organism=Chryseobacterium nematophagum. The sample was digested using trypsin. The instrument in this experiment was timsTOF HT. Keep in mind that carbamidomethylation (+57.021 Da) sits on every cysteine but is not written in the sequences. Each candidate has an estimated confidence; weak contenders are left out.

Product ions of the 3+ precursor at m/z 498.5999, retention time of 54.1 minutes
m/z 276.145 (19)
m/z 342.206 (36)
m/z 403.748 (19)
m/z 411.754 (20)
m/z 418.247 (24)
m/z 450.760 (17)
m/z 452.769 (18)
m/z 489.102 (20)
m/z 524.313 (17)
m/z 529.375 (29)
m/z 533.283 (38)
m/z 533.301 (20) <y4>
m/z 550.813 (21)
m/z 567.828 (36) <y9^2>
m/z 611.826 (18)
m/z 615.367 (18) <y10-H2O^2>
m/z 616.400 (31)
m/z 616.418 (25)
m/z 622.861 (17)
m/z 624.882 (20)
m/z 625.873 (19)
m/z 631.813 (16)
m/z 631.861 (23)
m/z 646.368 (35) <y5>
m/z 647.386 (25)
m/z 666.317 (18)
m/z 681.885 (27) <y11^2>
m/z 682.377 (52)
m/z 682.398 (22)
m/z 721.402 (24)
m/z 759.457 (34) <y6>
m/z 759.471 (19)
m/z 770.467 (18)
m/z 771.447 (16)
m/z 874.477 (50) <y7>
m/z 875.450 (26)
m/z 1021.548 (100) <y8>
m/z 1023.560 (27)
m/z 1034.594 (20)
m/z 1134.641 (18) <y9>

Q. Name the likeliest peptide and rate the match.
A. MDIIFDLIEKEK, high

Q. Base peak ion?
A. m/z 1021.548 represents y8, namely the last 8 residues (FDLIEKEK), charge 1+.

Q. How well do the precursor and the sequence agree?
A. The calculated m/z equals 498.6022; accordingly, the error equals -4.6 ppm.